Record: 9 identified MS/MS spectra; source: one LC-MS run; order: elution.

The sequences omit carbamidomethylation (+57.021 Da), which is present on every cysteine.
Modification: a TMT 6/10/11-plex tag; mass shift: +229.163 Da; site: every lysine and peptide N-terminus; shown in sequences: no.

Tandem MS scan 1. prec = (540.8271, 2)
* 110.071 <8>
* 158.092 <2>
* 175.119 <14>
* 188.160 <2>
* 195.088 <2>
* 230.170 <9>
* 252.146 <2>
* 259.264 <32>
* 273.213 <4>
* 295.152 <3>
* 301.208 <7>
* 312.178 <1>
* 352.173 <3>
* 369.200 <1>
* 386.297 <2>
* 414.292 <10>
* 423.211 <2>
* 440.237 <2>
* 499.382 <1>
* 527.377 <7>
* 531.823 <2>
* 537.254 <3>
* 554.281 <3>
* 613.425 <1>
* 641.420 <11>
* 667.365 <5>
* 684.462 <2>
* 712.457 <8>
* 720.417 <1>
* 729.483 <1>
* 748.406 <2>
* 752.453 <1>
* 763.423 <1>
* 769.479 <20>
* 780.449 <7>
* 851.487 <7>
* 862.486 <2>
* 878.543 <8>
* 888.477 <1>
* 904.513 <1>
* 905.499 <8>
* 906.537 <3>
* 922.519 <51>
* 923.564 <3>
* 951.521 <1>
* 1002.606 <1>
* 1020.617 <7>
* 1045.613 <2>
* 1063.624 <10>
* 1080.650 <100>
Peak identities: y_1+ = 175.12 | y_2+ = 312.18 | y_3+ = 369.20 | y_4+ = 440.24 | y_5+ = 554.28 | y_6+ = 667.37 | y_7+ = 780.45 | b_1+ = 301.21 | b_2+ = 414.29 | b_3+ = 527.38 | b_4+ = 641.42 | b_5+ = 712.46 | b_6+ = 769.48 | b_7+ = 906.54 | y_1-NH3+ = 158.09 | y_2-NH3+ = 295.15 | y_3-NH3+ = 352.17 | y_4-NH3+ = 423.21 | y_5-NH3+ = 537.25 | y_7-NH3+ = 763.42 | b_6-NH3+ = 752.45 | a_1+ = 273.21 | a_2+ = 386.30 | a_3+ = 499.38 | a_4+ = 613.43 | a_5+ = 684.46 | a_7+ = 878.54 | prec-H2O++ = 531.82 | prec+ = 1080.65 | imm H = 110.07 | cleaved tag = 230.17
Putative peptide: ALINAGHR [0.99]
Calculated monoisotopic mass: 1079.6403 Da
Precursor mass error: -0.6 ppm
Intensity explained: 65%
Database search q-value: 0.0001
Neutral mass: 1079.640 Da

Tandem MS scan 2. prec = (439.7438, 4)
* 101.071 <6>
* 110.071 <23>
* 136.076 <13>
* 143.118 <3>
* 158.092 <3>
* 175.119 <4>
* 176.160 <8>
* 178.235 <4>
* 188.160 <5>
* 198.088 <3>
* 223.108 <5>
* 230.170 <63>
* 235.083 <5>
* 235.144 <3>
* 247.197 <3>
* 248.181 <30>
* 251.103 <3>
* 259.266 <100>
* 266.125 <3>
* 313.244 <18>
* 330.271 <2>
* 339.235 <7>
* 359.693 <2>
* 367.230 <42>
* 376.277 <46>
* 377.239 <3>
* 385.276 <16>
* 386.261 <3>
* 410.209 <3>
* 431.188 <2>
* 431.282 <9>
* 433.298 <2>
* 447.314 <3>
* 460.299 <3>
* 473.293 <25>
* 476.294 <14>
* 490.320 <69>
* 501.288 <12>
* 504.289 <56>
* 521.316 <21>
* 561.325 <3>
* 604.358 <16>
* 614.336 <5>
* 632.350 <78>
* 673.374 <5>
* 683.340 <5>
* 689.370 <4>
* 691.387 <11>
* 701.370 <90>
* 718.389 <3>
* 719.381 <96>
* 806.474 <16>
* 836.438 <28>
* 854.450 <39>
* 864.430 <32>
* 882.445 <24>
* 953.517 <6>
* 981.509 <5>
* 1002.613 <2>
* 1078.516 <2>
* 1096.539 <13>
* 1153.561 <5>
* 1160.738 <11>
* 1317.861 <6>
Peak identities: y_1+ = 376.28 | y_2+ = 490.32 | b_1+ = 367.23 | b_2+ = 504.29 | b_3+ = 632.35 | b_4+ = 719.38 | b_5+ = 882.45 | b_6+ = 981.51 | b_7+ = 1096.54 | b_8+ = 1153.56 | y_2-NH3+ = 473.29 | b_3-H2O+ = 614.34 | b_4-H2O+ = 701.37 | b_5-H2O+ = 864.43 | a_1+ = 339.24 | a_2+ = 476.29 | a_3+ = 604.36 | a_4+ = 691.39 | a_5+ = 854.45 | a_6+ = 953.52 | SY-CO internal = 223.11 | SY internal = 251.10 | HQ internal = 266.13 | imm Q = 101.07 | imm H = 110.07 | imm Y = 136.08 | cleaved tag = 230.17
Putative peptide: HHQSYVDGLNK [0.99]
Calculated monoisotopic mass: 1754.9470 Da
Precursor mass error: -0.5 ppm
Intensity explained: 69%
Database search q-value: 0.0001
Neutral mass: 1754.946 Da

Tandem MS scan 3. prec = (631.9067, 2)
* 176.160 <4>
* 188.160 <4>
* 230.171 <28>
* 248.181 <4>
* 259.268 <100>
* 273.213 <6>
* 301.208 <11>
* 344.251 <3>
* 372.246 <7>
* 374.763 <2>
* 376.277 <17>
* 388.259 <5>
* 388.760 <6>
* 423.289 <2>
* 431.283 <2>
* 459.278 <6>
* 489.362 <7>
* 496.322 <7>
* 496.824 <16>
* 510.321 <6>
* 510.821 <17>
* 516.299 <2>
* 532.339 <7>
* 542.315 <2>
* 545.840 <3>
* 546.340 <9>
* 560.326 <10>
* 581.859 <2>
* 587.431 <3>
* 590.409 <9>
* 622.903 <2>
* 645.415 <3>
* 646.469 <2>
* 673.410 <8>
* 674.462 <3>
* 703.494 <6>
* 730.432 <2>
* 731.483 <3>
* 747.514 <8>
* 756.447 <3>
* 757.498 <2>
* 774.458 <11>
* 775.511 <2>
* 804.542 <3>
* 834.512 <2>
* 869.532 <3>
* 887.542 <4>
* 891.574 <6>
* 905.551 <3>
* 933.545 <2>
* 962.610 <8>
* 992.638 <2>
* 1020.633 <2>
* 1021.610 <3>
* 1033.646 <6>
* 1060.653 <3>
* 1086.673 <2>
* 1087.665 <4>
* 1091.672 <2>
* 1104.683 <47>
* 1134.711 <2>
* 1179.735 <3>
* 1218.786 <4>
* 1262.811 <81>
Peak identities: y_1+ = 376.28 | y_2+ = 489.36 | y_3+ = 590.41 | y_4+ = 703.49 | y_5+ = 804.54 | y_6+ = 891.57 | y_7+ = 962.61 | b_1+ = 301.21 | b_2+ = 372.25 | b_3+ = 459.28 | b_4+ = 560.33 | b_5+ = 673.41 | b_6+ = 774.46 | b_7+ = 887.54 | b_4-H2O+ = 542.32 | b_6-H2O+ = 756.45 | b_7-H2O+ = 869.53 | a_1+ = 273.21 | a_2+ = 344.25 | a_3+ = 431.28 | a_5+ = 645.42 | prec-H2O++ = 622.90 | prec+ = 1262.81 | cleaved tag = 230.17
Putative peptide: AASTLTIK [0.99]
Calculated monoisotopic mass: 1261.8011 Da
Precursor mass error: -1.8 ppm
Intensity explained: 45%
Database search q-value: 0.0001
Neutral mass: 1261.799 Da

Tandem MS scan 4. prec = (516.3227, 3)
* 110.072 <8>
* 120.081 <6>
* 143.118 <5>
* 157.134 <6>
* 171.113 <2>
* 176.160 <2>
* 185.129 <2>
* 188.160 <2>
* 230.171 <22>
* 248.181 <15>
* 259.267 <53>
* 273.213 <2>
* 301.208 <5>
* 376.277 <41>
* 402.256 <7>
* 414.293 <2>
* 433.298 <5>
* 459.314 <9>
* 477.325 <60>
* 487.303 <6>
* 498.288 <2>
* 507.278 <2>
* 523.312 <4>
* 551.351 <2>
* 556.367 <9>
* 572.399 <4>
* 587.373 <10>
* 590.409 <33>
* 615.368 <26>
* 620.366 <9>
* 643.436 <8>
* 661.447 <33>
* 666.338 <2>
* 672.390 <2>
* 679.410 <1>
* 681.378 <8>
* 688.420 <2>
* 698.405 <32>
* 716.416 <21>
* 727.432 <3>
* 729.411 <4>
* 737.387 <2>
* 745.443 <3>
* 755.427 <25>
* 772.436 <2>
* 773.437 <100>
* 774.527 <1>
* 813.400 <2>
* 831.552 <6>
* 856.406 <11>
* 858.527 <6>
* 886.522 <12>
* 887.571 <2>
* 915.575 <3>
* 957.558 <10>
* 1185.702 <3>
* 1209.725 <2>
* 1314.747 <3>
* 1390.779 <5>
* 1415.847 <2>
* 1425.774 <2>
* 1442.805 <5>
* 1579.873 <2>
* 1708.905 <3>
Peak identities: y_1+ = 376.28 | y_2+ = 477.33 | y_3+ = 590.41 | y_4+ = 661.45 | y_5+ = 774.53 | y_6+ = 831.55 | b_1+ = 301.21 | b_2+ = 402.26 | b_4+ = 615.37 | b_5+ = 716.42 | b_6+ = 773.44 | b_7+ = 886.52 | b_8+ = 957.56 | y_2-H2O+ = 459.31 | y_3-H2O+ = 572.40 | y_4-H2O+ = 643.44 | y_7-NH3+ = 915.58 | b_3-H2O+ = 498.29 | b_5-H2O+ = 698.41 | b_6-H2O+ = 755.43 | a_1+ = 273.21 | a_4+ = 587.37 | a_5+ = 688.42 | a_6+ = 745.44 | a_7+ = 858.53 | GI-CO internal = 143.12 | IA-CO internal = 157.13 | GI internal = 171.11 | IA internal = 185.13 | cleaved tag = 230.17
Putative peptide: ATNVTGIALTK [0.99]
Calculated monoisotopic mass: 1545.9496 Da
Precursor mass error: -2.1 ppm
Intensity explained: 73%
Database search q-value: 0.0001
Neutral mass: 1545.946 Da

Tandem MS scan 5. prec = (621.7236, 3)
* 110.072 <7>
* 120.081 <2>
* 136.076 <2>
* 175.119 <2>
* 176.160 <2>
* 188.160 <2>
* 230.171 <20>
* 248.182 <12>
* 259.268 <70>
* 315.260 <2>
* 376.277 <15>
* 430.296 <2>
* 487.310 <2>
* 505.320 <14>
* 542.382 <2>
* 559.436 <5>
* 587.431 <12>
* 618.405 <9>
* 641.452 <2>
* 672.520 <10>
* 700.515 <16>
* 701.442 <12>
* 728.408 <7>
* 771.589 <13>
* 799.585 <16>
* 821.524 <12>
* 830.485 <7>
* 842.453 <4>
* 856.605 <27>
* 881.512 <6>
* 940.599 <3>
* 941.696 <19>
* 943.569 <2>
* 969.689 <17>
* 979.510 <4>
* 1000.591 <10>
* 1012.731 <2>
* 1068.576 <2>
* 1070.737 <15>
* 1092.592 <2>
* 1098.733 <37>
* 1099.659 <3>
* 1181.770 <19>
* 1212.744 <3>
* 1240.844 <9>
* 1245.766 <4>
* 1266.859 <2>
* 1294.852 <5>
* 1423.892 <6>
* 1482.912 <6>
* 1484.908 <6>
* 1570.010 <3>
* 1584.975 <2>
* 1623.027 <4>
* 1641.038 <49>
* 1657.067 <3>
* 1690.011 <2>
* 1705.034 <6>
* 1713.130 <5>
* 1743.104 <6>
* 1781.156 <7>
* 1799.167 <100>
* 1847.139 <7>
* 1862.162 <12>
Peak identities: y_1+ = 376.28 | y_2+ = 505.32 | y_3+ = 618.41 | b_1+ = 587.43 | b_2+ = 700.52 | b_3+ = 799.59 | b_4+ = 856.61 | b_5+ = 969.69 | b_6+ = 1098.73 | b_7+ = 1245.77 | y_2-H2O+ = 487.31 | y_4-CH4SO+ = 701.44 | y_5-CH4SO+ = 830.49 | y_6-CH4SO+ = 943.57 | y_7-CH4SO+ = 1000.59 | y_8-CH4SO+ = 1099.66 | y_9-CH4SO+ = 1212.74 | b_7-CH4SO+ = 1181.77 | b_8-CH4SO+ = 1294.85 | b_9-CH4SO+ = 1423.89 | a_1+ = 559.44 | a_2+ = 672.52 | a_3+ = 771.59 | a_5+ = 941.70 | a_6+ = 1070.74 | cleaved tag = 230.17
Putative peptide: KLVGLEM(+15.99)IEK [0.99]
Calculated monoisotopic mass: 1862.1519 Da
Precursor mass error: -1.6 ppm
Intensity explained: 46%
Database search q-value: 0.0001
Neutral mass: 1862.149 Da

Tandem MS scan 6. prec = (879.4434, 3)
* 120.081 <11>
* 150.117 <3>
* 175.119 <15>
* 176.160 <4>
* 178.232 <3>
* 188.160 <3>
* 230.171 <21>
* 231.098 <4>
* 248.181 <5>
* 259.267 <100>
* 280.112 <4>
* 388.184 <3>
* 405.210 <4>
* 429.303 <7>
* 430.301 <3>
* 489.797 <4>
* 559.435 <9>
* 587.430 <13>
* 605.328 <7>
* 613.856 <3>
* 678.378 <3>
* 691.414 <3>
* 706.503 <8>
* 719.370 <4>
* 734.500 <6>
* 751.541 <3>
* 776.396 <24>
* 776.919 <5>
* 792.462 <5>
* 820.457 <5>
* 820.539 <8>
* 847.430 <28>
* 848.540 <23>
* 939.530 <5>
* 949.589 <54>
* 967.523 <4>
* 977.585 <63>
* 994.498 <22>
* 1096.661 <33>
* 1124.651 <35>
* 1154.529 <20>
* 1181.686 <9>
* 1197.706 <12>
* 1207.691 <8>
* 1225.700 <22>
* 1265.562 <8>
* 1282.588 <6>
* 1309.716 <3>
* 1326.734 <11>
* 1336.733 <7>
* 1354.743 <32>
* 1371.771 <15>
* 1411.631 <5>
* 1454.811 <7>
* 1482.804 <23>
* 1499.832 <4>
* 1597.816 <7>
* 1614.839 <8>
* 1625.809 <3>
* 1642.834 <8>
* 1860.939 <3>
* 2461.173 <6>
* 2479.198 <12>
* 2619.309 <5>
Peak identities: y_1+ = 175.12 | y_3+ = 405.21 | y_5+ = 605.33 | y_6+ = 719.37 | y_7+ = 776.40 | y_8+ = 847.43 | y_9+ = 994.50 | y_10+ = 1154.53 | y_11+ = 1282.59 | y_12+ = 1411.63 | b_1+ = 587.43 | b_2+ = 734.50 | b_3+ = 848.54 | b_4+ = 977.59 | b_5+ = 1124.65 | b_6+ = 1225.70 | b_7+ = 1354.74 | b_8+ = 1482.80 | b_9+ = 1642.83 | b_11+ = 1860.94 | y_3-NH3+ = 388.18 | y_11-NH3+ = 1265.56 | b_6-H2O+ = 1207.69 | b_7-H2O+ = 1336.73 | b_9-NH3+ = 1625.81 | a_1+ = 559.44 | a_2+ = 706.50 | a_3+ = 820.54 | a_4+ = 949.59 | a_5+ = 1096.66 | a_6+ = 1197.71 | a_8+ = 1454.81 | a_9+ = 1614.84 | TE internal = 231.10 | imm F = 120.08 | cleaved tag = 230.17
Putative peptide: KFNEFTEQCFAGNSLTER [0.99]
Calculated monoisotopic mass: 2635.3106 Da
Precursor mass error: -0.9 ppm
Intensity explained: 70%
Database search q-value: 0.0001
Neutral mass: 2635.308 Da

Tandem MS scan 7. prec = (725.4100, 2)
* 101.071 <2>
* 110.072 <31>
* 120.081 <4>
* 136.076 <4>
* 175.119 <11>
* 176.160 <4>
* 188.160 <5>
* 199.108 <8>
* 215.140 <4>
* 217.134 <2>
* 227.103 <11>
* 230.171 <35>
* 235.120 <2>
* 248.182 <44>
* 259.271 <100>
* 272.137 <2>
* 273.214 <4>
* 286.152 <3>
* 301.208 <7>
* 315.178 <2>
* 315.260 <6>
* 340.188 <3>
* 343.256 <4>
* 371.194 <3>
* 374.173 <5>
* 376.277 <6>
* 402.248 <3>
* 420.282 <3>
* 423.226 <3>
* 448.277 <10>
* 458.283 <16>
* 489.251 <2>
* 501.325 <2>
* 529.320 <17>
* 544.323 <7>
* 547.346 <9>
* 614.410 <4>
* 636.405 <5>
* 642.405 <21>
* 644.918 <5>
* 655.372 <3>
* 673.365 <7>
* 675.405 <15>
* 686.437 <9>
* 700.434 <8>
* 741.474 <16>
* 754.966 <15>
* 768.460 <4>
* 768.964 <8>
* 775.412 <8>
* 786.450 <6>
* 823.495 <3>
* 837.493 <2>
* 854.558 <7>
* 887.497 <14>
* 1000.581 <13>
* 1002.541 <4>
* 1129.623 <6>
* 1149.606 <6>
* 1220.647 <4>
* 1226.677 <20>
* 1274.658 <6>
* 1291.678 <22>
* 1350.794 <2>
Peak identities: y_1+ = 175.12 | y_3+ = 402.25 | y_6+ = 775.41 | y_8+ = 1002.54 | y_9+ = 1149.61 | b_1+ = 301.21 | b_2+ = 448.28 | b_3+ = 547.35 | b_4+ = 675.41 | y_2-NH3+ = 272.14 | a_1+ = 273.21 | a_2+ = 420.28 | imm Q = 101.07 | imm F = 120.08 | cleaved tag = 230.17
Putative peptide: AFVQPFELNR [0.90]
Calculated monoisotopic mass: 1448.7979 Da
Precursor mass error: +5.2 ppm
Intensity explained: 20%
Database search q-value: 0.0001
Neutral mass: 1448.805 Da

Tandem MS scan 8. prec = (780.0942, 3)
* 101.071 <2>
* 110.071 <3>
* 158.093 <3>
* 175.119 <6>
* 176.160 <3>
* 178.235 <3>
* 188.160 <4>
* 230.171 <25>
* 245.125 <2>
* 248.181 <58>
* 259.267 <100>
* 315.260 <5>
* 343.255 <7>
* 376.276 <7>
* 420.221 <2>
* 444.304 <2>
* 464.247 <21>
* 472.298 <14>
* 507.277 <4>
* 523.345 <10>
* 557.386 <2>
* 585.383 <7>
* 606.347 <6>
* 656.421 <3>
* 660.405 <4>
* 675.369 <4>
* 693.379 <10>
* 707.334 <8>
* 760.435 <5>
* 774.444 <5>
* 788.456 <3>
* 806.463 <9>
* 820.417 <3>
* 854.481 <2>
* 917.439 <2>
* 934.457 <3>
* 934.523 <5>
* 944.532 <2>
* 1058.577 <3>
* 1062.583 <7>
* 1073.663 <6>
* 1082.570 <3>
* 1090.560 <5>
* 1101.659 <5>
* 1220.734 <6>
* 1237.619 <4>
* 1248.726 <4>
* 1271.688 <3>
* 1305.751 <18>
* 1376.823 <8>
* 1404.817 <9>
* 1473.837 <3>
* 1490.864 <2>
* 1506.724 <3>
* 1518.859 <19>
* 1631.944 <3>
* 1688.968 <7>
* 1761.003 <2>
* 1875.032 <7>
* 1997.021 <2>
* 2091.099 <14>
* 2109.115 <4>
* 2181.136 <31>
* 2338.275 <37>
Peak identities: y_1+ = 376.28 | y_2+ = 523.35 | y_3+ = 660.41 | y_4+ = 774.44 | b_2+ = 507.28 | b_3+ = 606.35 | b_4+ = 693.38 | b_5+ = 806.46 | b_6+ = 934.52 | b_7+ = 1062.58 | b_4-H2O+ = 675.37 | b_5-H2O+ = 788.46 | prec+ = 2338.28 | imm Q = 101.07 | imm H = 110.07 | cleaved tag = 230.17
Putative peptide: YNVSLQQLM(+15.99)ELNHFK [0.90]
Calculated monoisotopic mass: 2337.2557 Da
Precursor mass error: +2.2 ppm
Intensity explained: 24%
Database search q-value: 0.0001
Neutral mass: 2337.261 Da

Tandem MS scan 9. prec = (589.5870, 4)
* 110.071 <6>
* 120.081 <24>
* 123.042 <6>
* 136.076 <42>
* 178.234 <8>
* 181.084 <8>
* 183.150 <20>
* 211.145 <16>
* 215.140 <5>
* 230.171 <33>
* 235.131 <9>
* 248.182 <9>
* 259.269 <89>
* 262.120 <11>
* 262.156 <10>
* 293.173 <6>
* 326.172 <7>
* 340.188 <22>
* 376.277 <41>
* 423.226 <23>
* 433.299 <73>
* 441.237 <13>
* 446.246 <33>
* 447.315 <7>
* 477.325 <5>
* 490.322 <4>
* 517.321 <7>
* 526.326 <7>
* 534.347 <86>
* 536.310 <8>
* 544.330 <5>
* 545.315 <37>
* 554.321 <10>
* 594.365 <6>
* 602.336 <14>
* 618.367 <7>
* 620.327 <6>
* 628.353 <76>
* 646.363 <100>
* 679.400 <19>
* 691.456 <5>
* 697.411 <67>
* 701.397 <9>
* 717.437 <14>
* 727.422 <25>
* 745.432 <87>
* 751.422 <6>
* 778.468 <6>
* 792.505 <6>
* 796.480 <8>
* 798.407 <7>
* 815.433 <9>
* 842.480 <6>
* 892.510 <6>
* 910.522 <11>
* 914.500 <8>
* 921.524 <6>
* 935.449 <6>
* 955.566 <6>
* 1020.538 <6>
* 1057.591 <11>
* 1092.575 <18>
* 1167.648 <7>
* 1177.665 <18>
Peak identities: y_1+ = 376.28 | y_2+ = 433.30 | y_3+ = 534.35 | y_4+ = 697.41 | y_5+ = 796.48 | y_6+ = 910.52 | y_7+ = 1057.59 | b_2+ = 446.25 | b_3+ = 545.32 | b_4+ = 646.36 | b_5+ = 745.43 | b_6+ = 842.48 | b_7+ = 955.57 | y_4-H2O+ = 679.40 | y_5-H2O+ = 778.47 | y_6-H2O+ = 892.51 | b_4-H2O+ = 628.35 | b_5-H2O+ = 727.42 | b_9-H2O+ = 1167.65 | a_3+ = 517.32 | a_4+ = 618.37 | a_5+ = 717.44 | PL-CO internal = 183.15 | PL internal = 211.15 | TL internal = 215.14 | FN internal = 262.12 | PLE internal = 340.19 | PLET internal = 441.24 | PLETL internal = 554.32 | imm F = 120.08 | imm Y = 136.08 | cleaved tag = 230.17
Putative peptide: SEVTVPLETLFNVYTGK [0.99]
Calculated monoisotopic mass: 2354.3139 Da
Precursor mass error: +2.1 ppm
Intensity explained: 73%
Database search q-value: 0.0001
Neutral mass: 2354.319 Da

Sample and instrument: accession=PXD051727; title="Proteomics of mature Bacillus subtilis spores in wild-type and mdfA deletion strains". The sample was prepared from Bacillus subtilis PY79. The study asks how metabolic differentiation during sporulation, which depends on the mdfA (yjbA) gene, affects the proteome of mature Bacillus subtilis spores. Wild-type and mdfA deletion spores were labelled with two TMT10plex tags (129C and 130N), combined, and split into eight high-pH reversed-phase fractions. Conditions of this sample: strain: PY79; material: mature spores; extract: high pH reversed-phase peptide fraction; fraction: 6. Proteins were subjected to digestion with trypsin. The mass spectrometer was Orbitrap Fusion.